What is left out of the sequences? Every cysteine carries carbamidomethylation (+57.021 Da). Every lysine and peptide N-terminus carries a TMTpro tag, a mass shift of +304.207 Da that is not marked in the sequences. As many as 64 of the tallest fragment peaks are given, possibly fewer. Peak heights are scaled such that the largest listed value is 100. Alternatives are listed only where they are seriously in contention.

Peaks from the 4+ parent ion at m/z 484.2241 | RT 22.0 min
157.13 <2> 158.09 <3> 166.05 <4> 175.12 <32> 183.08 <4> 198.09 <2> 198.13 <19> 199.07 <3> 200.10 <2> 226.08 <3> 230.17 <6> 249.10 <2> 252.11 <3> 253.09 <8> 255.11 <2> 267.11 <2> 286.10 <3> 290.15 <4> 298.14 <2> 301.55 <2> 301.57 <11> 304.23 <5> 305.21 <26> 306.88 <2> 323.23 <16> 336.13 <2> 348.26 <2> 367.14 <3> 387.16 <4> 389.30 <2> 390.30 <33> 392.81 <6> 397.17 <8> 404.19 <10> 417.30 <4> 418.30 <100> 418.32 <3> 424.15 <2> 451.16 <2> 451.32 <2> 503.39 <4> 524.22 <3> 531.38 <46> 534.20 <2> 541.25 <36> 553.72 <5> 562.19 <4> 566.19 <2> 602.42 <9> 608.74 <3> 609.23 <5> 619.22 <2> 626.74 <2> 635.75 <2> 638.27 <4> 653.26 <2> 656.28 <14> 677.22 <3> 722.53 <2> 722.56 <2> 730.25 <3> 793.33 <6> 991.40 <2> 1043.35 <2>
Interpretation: LLAQDS(ph)EHDHNDR 0.99
Precursor error: +1.1 ppm
Intensity explained: 71%
Bond coverage: 9 of 12
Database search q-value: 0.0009
Protein match: Voltage-dependent L-type calcium channel subunit beta-3 (Cacnb3, P54285)
Residues: 459-471
Organism: Mus musculus
Ions assigned: y1-NH3 (158.09); y1 (175.12); AQ internal (200.10); EH-H2O internal (249.10); HN internal (252.11); HD internal (253.09); EH internal (267.11); y2 (290.15); whole tag (305.21); DHN internal (367.14); y3-NH3 (387.16); a1 (390.30); y6++ (397.17); y3 (404.19); b1 (418.30); a2 (503.39); y4-NH3 (524.22); b2 (531.38); y4 (541.25); y9-H3PO4++ (553.72); b3 (602.42); y5-H2O (638.27); y11-H3PO4++ (653.26); y5 (656.28); y6 (793.33); y8-H3PO4 (991.40)

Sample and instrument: This sample is of Mus musculus origin. Sample details: material: brain. Enzyme used for proteolysis: trypsin. Instrument and fragmentation method: Q Exactive HF, HCD.